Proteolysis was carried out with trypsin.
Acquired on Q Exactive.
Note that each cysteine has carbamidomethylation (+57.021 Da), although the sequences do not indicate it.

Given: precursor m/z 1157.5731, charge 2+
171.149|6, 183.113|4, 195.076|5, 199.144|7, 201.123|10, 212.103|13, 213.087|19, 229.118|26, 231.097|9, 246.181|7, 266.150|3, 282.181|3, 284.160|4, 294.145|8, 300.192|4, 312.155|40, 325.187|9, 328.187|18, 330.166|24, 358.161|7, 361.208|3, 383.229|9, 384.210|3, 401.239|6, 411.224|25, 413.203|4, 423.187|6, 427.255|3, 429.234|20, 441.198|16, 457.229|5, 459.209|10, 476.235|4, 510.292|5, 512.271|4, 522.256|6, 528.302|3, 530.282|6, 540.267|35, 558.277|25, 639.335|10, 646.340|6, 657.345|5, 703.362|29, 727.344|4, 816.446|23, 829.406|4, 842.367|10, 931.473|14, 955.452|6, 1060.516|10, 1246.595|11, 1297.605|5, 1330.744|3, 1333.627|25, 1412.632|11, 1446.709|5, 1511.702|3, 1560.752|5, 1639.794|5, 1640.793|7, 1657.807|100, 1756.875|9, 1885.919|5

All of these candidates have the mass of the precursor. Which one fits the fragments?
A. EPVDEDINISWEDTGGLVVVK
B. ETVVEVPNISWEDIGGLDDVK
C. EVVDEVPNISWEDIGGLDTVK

B
b and y ion matches: 2 for A, 21 for B and 3 for C.

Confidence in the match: 0.99
Explained peaks:
m/z 171.149: internal VV-CO
m/z 183.113: internal TV-H2O
m/z 199.144: internal VV
m/z 201.123: internal TV
m/z 212.103: internal PN
m/z 213.087: b2-H2O
m/z 229.118: internal VE
m/z 231.097: b2
m/z 246.181: y2
m/z 282.181: internal TVV-H2O
m/z 300.192: internal TVV
m/z 312.155: b3-H2O
m/z 325.187: internal PNI
m/z 328.187: internal VVE
m/z 330.166: b3
m/z 358.161: internal EDI
m/z 361.208: y3
m/z 401.239: a4
m/z 411.224: b4-H2O
m/z 427.255: internal VVEV
m/z 429.234: b4
m/z 459.209: y4-NH3
m/z 476.235: y4
m/z 530.282: a5
m/z 540.267: b5-H2O
m/z 558.277: b5
m/z 639.335: b6-H2O
m/z 646.340: y6
m/z 657.345: b6
m/z 703.362: y7
m/z 727.344: internal PNISWE
m/z 816.446: y8
m/z 829.406: y15^2
m/z 931.473: y9
m/z 1060.516: y10
m/z 1246.595: y11
m/z 1333.627: y12
m/z 1446.709: y13
m/z 1560.752: y14
m/z 1639.794: y15-H2O
m/z 1640.793: y15-NH3
m/z 1657.807: y15
m/z 1756.875: y16
m/z 1885.919: y17